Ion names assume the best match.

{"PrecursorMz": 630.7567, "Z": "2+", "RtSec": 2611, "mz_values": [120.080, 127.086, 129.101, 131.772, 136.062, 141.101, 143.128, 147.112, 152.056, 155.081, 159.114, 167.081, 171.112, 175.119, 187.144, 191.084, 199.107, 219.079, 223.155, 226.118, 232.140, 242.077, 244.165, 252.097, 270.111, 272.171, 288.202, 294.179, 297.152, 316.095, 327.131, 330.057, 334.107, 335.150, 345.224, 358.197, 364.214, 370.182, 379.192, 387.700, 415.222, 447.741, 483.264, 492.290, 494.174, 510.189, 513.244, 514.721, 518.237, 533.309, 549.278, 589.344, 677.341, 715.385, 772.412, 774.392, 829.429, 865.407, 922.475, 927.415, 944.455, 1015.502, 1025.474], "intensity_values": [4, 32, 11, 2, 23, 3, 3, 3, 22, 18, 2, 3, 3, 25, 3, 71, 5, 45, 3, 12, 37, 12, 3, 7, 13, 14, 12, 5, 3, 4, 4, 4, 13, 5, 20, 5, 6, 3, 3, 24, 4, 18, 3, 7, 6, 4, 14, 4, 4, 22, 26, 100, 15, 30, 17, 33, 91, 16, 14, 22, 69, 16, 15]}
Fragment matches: y1 = 175.12, y2 = 232.14, y3 = 345.22, y4 = 492.29, y5 = 589.34, y9 = 927.42, b2 = 219.08, b3 = 334.11, y7-H3PO4 = 715.39, y7-H3PO4 2+ = 358.20, y8-H3PO4 = 772.41, y9-H3PO4 = 829.43, y9-H3PO4 2+ = 415.22, y10-H3PO4 = 944.46, y11-H3PO4 = 1015.50, b2-CH4SO = 155.08, b3-H2O = 316.10, b4-CH4SO = 327.13, a2 = 191.08, int(LG) = 171.11, imm F = 120.08
Candidate peptides:
1. M[Oxidation]ADGGGS[Phospho]PFLGR, probability 99%
Chemical formula: C49H78N15O20PS
Theoretical neutral mass: 1259.5006 Da
Mass error: -1.4 ppm
Matched intensity: 58%
From protein: Vinexin (Sorbs3, Q9R1Z8)
Location: 406-417
Order not fixed by the main ion series: M1-A2, G4-S7

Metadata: Derived from Mus musculus. Cells lysed in 8 M urea, reduced, alkylated, trypsin-bead digested, C18 desalted; phosphopeptides enriched with TiO2; label-free LC-MS/MS on Q Exactive, Mascot search, Pescal quantification. Conditions of this sample: strain: MMTV-PyMT tumour-derived cancer cells; material: cultured tumour epithelial cells; time: 2 days; extract: phosphopeptides (TiO2 enrichment). Protease: trypsin. Spectra from Q Exactive.